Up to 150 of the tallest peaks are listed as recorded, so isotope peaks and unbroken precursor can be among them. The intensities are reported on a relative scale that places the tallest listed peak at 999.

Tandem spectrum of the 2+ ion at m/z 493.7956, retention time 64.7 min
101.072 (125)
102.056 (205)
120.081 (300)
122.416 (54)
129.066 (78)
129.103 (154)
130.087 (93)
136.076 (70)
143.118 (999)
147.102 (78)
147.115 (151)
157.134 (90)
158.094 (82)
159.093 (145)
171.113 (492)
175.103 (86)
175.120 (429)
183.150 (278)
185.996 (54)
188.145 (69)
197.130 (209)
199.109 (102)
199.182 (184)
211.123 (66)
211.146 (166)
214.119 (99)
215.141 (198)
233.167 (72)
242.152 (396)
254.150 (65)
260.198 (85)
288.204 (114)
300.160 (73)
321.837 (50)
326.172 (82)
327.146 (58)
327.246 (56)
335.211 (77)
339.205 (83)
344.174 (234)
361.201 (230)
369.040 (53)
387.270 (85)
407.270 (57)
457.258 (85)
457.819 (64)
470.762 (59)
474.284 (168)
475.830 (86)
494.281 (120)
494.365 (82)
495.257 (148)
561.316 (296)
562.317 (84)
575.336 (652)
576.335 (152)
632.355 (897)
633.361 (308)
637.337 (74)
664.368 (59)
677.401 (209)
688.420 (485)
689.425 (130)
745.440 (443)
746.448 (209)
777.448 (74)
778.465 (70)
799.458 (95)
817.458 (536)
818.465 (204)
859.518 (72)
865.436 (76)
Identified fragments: 175.120 y1+ +R, 361.201 y2+ +W, 474.284 y3+ +L, 561.316 y4+ +S, 632.355 y5+ +A, 745.440 y6+ +I, 129.066 b2+ +GA, 242.152 b3+ +L, 158.094 y1-NH3+, 344.174 y2-NH3+, 457.258 y3-NH3+, 101.072 a2+, 159.093 Imm-W, 562.317 y4+ M+1, 633.361 y5+ M+1, 746.448 y6+ M+1
Top hit: GALIASLWR, confident, 99%
Formula: C46H75N13O11
Matched intensity: 33%
Bond coverage: 7 of 8
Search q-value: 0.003
Source protein: Mitochondrial import receptor subunit TOM40 (TOM40, P23644)
Residues: 253-261
Organism: Saccharomyces cerevisiae
Peptide ends: one end was not made by the enzyme
Residues whose order the peaks leave open: G1-A2

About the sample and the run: The sample originates from Saccharomyces cerevisiae. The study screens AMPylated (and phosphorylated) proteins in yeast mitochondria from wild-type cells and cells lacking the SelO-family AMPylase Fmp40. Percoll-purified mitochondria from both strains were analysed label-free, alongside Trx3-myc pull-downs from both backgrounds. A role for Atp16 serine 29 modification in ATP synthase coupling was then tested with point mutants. Experimental condition: material: mitochondria; genotype: fmp40 deletion; method: Orbitrap Exploris 480, DDA positive mode. Enzymatic digestion was performed using trypsin. Ions fragmented via HCD.